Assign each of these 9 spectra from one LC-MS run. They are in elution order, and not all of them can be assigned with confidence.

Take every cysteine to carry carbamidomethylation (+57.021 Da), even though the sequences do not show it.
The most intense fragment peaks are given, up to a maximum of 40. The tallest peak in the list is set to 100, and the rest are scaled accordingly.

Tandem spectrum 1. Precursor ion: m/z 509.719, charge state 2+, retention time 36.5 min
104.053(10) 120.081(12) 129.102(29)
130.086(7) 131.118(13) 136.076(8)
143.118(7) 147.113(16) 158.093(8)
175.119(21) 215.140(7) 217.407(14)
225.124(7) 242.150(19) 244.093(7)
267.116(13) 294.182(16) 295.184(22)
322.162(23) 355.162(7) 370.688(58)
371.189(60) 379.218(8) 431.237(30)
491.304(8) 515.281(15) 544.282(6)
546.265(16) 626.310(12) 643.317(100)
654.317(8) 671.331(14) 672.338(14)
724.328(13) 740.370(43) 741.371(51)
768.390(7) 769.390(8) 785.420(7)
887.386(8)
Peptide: MYEEYQR - 90%
Mods: none
Theoretical neutral mass: 1017.4226 Da
Explained intensity: 11%
Bond coverage: 3 of 6
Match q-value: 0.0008
Protein: Neurobeachin (NBEA, Q8NFP9)
Measured neutral mass: 1017.423 Da
Assigned peaks: 175.119 -> y1 +R | 724.328 -> y5 | 887.386 -> y6 +Y | 158.093 -> y1-NH3 | 267.116 -> a2 | 104.053 -> imm. M | 136.076 -> imm. Y

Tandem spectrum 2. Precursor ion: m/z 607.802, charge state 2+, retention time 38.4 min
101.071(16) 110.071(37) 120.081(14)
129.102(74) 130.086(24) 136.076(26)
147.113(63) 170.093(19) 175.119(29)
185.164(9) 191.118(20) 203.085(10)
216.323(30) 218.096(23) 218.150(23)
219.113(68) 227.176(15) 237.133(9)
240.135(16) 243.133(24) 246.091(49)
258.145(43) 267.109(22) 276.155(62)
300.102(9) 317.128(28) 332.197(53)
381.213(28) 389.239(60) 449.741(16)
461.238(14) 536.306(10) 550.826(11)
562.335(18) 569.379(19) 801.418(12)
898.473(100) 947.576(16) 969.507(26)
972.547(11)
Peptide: NMAPSQQSPVR - 90%
Mods: none
Theoretical neutral mass: 1213.5874 Da
Explained intensity: 27%
Bond coverage: 4 of 10
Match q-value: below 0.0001
Protein: Abl interactor 2 (ABI2, Q9NYB9)
Measured neutral mass: 1213.589 Da
Assigned peaks: 175.119 -> y1 +R | 801.418 -> y7 | 898.473 -> y8 +P | 449.741 -> y8++ | 969.507 -> y9 +A | 246.091 -> b2 +NM | 317.128 -> b3 +A | 300.102 -> b3-NH3 | 218.096 -> a2 | 101.071 -> imm. Q

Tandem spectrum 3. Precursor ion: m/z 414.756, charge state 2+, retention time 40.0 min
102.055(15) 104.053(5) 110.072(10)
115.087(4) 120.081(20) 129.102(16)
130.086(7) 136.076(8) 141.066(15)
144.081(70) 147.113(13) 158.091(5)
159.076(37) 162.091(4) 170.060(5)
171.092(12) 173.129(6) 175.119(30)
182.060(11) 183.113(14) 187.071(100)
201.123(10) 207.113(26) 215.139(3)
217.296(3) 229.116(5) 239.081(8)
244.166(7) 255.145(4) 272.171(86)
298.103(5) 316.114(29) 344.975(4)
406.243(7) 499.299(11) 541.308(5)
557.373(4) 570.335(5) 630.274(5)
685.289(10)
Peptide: RDLGVIR - 90%
Mods: none
Theoretical neutral mass: 827.4977 Da
Explained intensity: 8%
Bond coverage: 3 of 6
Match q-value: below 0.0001
Protein: LYR motif-containing protein 4 (LYRM4, Q9HD34)
Measured neutral mass: 827.497 Da
Assigned peaks: 175.119 -> y1 +R | 557.373 -> y5 | 541.308 -> b5 | 158.091 -> y1-NH3 | 406.243 -> precursor-NH3++

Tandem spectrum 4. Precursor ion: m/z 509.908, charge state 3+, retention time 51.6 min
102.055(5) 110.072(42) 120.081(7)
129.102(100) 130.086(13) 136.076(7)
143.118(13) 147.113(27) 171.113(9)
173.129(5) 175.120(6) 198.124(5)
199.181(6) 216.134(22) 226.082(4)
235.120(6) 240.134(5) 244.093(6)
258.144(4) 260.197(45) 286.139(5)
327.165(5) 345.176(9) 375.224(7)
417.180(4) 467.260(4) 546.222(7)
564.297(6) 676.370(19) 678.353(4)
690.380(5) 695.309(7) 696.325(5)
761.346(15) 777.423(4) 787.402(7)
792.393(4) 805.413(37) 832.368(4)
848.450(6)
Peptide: HPSVFQHGDNSFR - 75%; SLHGWGHGSNGAGYK - 5%
Measured neutral mass: 1526.702 Da
Assigned peaks, assuming the first: 175.120 -> y1 +R | 695.309 -> y6 | 832.368 -> y7 +H | 235.120 -> b2 +HP | 110.072 -> imm. H | 120.081 -> imm. F
Likely co-fragmented peptide: SKEGMIDIK (2+, m/z 510.77): 147.113 -> y1 | 216.134 -> b2 | 260.197 -> y2 | 345.176 -> b3 | 375.224 -> y3 | 676.370 -> y6 | 761.346 -> b7 | 805.413 -> y7

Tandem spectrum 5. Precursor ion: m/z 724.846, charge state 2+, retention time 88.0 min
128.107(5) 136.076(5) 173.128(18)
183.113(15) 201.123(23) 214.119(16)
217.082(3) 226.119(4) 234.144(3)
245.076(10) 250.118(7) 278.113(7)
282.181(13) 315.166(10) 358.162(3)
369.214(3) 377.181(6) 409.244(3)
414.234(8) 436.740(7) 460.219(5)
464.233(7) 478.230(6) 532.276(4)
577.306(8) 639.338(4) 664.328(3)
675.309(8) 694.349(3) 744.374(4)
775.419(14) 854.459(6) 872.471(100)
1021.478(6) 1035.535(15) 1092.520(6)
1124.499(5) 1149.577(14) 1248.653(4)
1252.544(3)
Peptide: VPQDEWTGYTPR - 90%
Mods: none
Theoretical neutral mass: 1447.6732 Da
Explained intensity: 6%
Bond coverage: 4 of 11
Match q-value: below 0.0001
Protein: Disks large-associated protein 1 (DLGAP1, O14490)
Measured neutral mass: 1447.677 Da
Assigned peaks: 694.349 -> y6 | 1124.499 -> y9 +DEW | 1252.544 -> y10 +Q | 675.309 -> y11++ +P | 136.076 -> imm. Y
Likely co-fragmented peptide: DELADEITNSASGK (2+, m/z 725.34): 245.076 -> b2 | 358.162 -> b3 | 664.328 -> y7 | 1021.478 -> y10 | 1092.520 -> y11

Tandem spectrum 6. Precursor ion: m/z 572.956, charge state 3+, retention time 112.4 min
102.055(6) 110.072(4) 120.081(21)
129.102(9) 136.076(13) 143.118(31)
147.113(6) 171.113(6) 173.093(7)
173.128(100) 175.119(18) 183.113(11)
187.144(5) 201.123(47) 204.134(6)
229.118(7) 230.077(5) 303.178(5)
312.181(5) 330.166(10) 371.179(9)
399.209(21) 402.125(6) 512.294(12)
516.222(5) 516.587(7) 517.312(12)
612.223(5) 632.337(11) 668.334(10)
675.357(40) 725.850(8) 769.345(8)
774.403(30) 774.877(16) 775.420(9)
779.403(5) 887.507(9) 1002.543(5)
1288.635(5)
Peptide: SLEVGDNDLVYISHR - 99%
Mods: none
Theoretical neutral mass: 1715.8479 Da
Explained intensity: 58%
Bond coverage: 10 of 14
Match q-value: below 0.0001
Measured neutral mass: 1715.846 Da
Assigned peaks: 175.119 -> y1 +R | 312.181 -> y2 +H | 399.209 -> y3 +S | 512.294 -> y4 +I | 675.357 -> y5 +Y | 887.507 -> y7 +LV | 1002.543 -> y8 +D | 1288.635 -> y11 +GDN | 201.123 -> b2 +SL | 330.166 -> b3 +E | 183.113 -> b2-H2O | 173.128 -> a2 | 229.118 -> int(EV) | 230.077 -> int(DN) | 402.125 -> int(GDND) | 102.055 -> imm. E | 110.072 -> imm. H | 136.076 -> imm. Y

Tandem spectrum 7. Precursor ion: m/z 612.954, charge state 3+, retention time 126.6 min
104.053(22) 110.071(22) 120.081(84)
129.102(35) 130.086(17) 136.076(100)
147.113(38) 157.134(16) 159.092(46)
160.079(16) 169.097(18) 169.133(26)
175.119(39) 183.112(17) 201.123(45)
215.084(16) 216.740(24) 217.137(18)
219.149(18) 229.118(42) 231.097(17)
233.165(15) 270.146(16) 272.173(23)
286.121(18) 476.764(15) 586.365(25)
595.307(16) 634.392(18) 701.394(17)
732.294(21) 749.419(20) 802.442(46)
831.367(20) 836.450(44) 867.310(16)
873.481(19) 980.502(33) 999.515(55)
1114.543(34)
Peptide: MTAFDADDPATDNALLR - 90%
Mods: none
Theoretical neutral mass: 1835.8360 Da
Explained intensity: 28%
Bond coverage: 5 of 16
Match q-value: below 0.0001
Protein: Cadherin-13 (CDH13, P55290)
Measured neutral mass: 1835.840 Da
Assigned peaks: 175.119 -> y1 +R | 586.365 -> y5 | 701.394 -> y6 +D | 802.442 -> y7 +T | 873.481 -> y8 +A | 476.764 -> y9-H2O++ | 215.084 -> b2-H2O | 286.121 -> b3-H2O | 270.146 -> int(PAT) | 104.053 -> imm. M | 120.081 -> imm. F

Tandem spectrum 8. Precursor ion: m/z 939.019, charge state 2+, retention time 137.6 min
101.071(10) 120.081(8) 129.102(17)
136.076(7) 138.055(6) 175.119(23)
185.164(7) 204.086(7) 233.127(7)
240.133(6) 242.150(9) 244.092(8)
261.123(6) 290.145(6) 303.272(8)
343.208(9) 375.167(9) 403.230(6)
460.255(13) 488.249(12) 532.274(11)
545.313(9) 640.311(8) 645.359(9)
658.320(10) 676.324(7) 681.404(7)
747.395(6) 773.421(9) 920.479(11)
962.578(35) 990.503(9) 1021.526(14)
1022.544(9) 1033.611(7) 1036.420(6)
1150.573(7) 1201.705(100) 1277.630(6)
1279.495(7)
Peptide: TSPYGGLPAAPLAGPALPAR - 90%
Mods: none
Theoretical neutral mass: 1876.0207 Da
Explained intensity: 54%
Bond coverage: 6 of 19
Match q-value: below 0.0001
Protein: Potassium/sodium hyperpolarization-activated cyclic nucleotide-gated channel 2 (HCN2, Q9UL51)
Measured neutral mass: 1876.023 Da
Assigned peaks: 175.119 -> y1 +R | 343.208 -> y3 +PA | 681.404 -> y7 | 962.578 -> y10 +PLA | 1033.611 -> y11 +A | 1201.705 -> y13 +PA | 676.324 -> b7 | 658.320 -> b7-H2O | 233.127 -> int(PY-CO) | 240.133 -> int(PAA) | 242.150 -> int(LAG) | 261.123 -> int(PY) | 375.167 -> int(PYGG) | 488.249 -> int(PYGGL) | 136.076 -> imm. Y

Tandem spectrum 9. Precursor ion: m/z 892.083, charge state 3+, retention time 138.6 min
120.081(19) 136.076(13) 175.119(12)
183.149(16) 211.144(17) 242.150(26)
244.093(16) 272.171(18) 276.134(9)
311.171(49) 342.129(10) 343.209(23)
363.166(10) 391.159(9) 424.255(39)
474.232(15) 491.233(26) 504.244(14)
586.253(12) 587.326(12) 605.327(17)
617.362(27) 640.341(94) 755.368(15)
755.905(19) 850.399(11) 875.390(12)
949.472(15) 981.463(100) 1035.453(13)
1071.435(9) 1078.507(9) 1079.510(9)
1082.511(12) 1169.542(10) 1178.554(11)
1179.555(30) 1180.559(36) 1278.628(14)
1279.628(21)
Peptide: GAIYSIPIMEDGGGGSSTPEDPAEAPR - 90%
Mods: none
Theoretical neutral mass: 2673.2228 Da
Explained intensity: 53%
Bond coverage: 10 of 26
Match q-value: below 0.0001
Protein: Brevican core protein (BCAN, Q96GW7)
Measured neutral mass: 2673.227 Da
Assigned peaks: 175.119 -> y1 +R | 272.171 -> y2 +P | 343.209 -> y3 +A | 640.341 -> y6 +PAE | 755.368 -> y7 +D | 981.463 -> y9 +PE | 491.233 -> y9++ | 1082.511 -> y10 +T | 1169.542 -> y11 +S | 1035.453 -> y21++ | 242.150 -> b3 +GAI | 605.327 -> b6 +YSI | 474.232 -> b5-H2O | 183.149 -> int(IP-CO) | 211.144 -> int(IP) | 342.129 -> int(PED) | 586.253 -> int(PIMED) | 136.076 -> imm. Y

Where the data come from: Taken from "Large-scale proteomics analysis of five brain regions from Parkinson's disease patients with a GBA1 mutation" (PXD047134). Source organism: Homo sapiens. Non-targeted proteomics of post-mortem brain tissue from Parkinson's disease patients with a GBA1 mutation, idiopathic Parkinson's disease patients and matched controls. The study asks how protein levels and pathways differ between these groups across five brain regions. Cleaved with trypsin. These are HCD spectra acquired on Q Exactive HF.